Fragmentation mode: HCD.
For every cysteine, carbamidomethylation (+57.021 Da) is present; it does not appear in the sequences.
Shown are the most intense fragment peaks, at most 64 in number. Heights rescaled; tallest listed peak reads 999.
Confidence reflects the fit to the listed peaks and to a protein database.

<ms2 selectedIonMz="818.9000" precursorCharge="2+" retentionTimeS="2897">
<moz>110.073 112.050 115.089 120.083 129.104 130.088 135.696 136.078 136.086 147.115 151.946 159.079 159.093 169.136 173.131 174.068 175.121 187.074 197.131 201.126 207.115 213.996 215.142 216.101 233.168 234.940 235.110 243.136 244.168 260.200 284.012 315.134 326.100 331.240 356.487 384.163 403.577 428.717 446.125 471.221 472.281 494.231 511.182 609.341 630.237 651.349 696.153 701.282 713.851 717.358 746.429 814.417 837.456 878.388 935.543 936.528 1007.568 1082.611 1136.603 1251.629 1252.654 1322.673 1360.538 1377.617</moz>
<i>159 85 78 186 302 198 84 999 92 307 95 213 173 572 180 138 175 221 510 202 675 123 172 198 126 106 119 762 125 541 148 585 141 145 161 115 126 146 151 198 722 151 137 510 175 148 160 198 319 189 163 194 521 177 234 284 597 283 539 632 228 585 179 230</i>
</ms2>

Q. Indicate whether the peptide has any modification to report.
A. No, none to report.

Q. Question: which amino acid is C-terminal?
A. Lysine, written K.

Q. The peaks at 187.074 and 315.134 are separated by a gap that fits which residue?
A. The two peaks differ by 128.060; this matches glutamine (Q), residue mass 128.059.

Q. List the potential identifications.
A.
#1 DAQADEAVLDHPDLK (99%)

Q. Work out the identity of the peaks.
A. 110.073 [H immonium]; 129.104 [y1-H2O]; 130.088 [y1-NH3]; 147.115 [y1]; 159.079 [a2]; 187.074 [b2]; 260.200 [y2]; 315.134 [b3]; 472.281 [y4]; 609.341 [y5]; 630.237 [b6]; 701.282 [b7]; 717.358 [y13-NH3++]; 837.456 [y7]; 936.528 [y8]; 1007.568 [y9]; 1136.603 [y10]; 1251.629 [y11]; 1322.673 [y12]; 1377.617 [b13]

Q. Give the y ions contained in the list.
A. y1, y2, y4, y5, y7, y8, y9, y10, y11 and y12.

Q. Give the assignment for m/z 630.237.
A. The peak at m/z 630.237 belongs to b6, i.e. the first 6 residues (DAQADE), charge 1+.

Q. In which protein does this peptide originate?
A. COMM domain-containing protein 3 (COMMD3, Q9UBI1), residues 38 to 52.